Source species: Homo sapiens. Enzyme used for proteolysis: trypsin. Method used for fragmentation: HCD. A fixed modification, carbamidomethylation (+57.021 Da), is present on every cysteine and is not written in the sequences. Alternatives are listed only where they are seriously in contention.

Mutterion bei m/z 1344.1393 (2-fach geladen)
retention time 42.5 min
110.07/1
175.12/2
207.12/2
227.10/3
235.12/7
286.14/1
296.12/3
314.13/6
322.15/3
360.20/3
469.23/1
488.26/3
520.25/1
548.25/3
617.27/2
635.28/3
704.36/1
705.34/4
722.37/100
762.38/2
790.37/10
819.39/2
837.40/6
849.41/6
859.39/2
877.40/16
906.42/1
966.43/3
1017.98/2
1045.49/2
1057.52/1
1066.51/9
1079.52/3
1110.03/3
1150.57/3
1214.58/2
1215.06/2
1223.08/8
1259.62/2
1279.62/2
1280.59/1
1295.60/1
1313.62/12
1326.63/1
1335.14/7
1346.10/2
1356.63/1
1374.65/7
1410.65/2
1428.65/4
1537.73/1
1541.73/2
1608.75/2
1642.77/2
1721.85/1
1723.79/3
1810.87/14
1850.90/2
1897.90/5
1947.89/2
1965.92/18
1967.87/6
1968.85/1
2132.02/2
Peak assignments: 360.20 y3+ +GQR, 488.26 y4+ +Q, 722.37 y6+ +PH, 837.40 y7+ +D, 966.43 y8+ +E, 1079.52 y9+ +L, 1150.57 y10+ +A, 1313.62 y11+ +Y, 1428.65 y12+ +D, 1541.73 y13+ +L, 1642.77 y14+ +T, 1810.87 y16+ +PA, 1897.90 y17+ +S, 1017.98 y18++ +H, 2132.02 y19+ +P, 1066.51 y19++, 1110.03 y20++ +S, 1223.08 y22++ +PE, 1279.62 y23++ +L, 469.23 b4+, 790.37 b7+ +SPH, 877.40 b8+ +S, 1045.49 b10+ +PA, 1259.62 b12+ +TL, 1374.65 b13+ +D, 1537.73 b14+ +Y, 1608.75 b15+ +A, 1721.85 b16+ +L, 1850.90 b17+ +E, 1965.92 b18+ +D, 705.34 y6-NH3+, 819.39 y7-H2O+, 1295.60 y11-H2O+, 1410.65 y12-H2O+, 1057.52 y19-H2O++, 859.39 b8-H2O+, 1356.63 b13-H2O+, 1947.89 b18-H2O+, 762.38 a7+, 849.41 a8+, 1335.14 parent-H2O++, 207.12 internal-PH-CO, 227.10 internal-PE, 235.12 internal-PH, 296.12 internal-PES-H2O, 314.13 internal-PES, 322.15 internal-SPH, 548.25 internal-PESPH, 635.28 internal-PESPHS, 110.07 imm. H
Candidates: {"(ac)-SLPESPHSPATLDYALEDPHQGQR": "99%"}
Formula: C116H175N33O41
Explained intensity: 92%
Backbone bonds with an ion: 18 of 23
Protein match: Testis-specific Y-encoded-like protein 6 (TSPYL6, Q8N831)
Precursor neutral mass: 2686.264 Da
Order not shown by the fragments: P3-E4, P9-A10, P19-H20, G22-R24